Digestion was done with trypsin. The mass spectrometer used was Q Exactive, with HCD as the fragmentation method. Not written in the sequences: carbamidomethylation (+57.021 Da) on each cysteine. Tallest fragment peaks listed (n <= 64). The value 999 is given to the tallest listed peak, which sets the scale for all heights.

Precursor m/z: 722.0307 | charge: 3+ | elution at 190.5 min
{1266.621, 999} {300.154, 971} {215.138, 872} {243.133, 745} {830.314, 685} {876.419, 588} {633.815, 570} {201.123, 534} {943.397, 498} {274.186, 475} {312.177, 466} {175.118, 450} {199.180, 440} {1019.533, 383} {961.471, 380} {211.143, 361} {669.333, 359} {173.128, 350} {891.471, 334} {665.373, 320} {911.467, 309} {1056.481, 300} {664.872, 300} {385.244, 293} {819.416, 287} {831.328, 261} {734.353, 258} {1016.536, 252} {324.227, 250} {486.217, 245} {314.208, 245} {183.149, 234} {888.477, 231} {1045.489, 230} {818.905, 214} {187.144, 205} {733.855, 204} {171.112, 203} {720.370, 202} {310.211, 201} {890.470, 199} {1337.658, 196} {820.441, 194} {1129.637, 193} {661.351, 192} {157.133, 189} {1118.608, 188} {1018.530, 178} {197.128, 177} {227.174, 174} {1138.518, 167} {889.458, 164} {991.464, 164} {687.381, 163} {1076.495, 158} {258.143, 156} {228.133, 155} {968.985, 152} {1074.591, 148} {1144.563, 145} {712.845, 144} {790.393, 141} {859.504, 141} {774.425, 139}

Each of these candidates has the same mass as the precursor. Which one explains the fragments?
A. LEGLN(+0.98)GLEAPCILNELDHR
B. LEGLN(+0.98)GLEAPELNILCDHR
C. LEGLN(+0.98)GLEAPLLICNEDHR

C
Matching the b and y ions to the spectrum gives 13 for A, 13 for B and 16 for C.

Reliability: almost certain, 99%
Marked peaks: y10 1266.621, b3 300.154, a2 215.138, b2 243.133, y6 830.314, y15(2+) 876.419, y10(2+) 633.815, y7 943.397, y2 312.177, y1 175.118, internal LL-CO 199.180, y17(2+) 961.471, internal PL 211.143, y11(2+) 669.333, y8 1056.481, y12(2+) M+1 734.353, internal PLL 324.227, internal PL-CO 183.149, y14(2+) 818.905, y12(2+) 733.855, internal GL 171.112, y11 1337.658, internal LL 227.174, y13(2+) 790.393